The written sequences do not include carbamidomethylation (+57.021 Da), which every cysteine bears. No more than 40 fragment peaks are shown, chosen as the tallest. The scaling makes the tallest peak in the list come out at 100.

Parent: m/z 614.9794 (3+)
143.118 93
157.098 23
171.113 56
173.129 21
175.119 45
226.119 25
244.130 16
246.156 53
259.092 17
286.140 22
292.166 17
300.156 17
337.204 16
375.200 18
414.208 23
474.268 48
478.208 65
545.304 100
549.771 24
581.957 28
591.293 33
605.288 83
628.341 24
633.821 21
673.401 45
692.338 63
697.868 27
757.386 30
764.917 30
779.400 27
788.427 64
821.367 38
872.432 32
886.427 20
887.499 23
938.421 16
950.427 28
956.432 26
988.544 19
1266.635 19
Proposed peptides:
1. VGEYKDYTVDKAVEAR - almost certain, 99%
Mods: none
Elemental formula: C81H127N21O28
Theoretical neutral mass: 1841.9159 Da
Bonds covered: 14 of 15
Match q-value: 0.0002
Neutral mass: 1841.916 Da
Order not shown by the fragments: D6-Y7
Ions assigned: 175.12 y_1, 246.16 y_2, 375.20 y_3, 474.27 y_4, 545.30 y_5, 673.40 y_6, 337.20 y_6++, 788.43 y_7, 887.50 y_8, 988.54 y_9, 1266.64 y_11, 633.82 y_11++, 697.87 y_12++, 779.40 y_13++, 872.43 y_15++, 581.96 y_15+++, 157.10 b_2, 286.14 b_3, 956.43 b_8, 938.42 b_8-H2O, 143.12 int AV-CO, 171.11 int AV, 244.13 int KD, 292.17 int YK, 300.16 int AVE

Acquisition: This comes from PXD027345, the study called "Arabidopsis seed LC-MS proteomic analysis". Biological source: Arabidopsis thaliana. Recorded for this sample: strain: Columbia-0; material: germinating seeds; genotype: wild type; extract: total protein, chloroform/methanol precipitation, tryptic digest. The digesting enzyme was trypsin. Tandem mass spectra were obtained on Q Exactive HF by means of HCD fragmentation.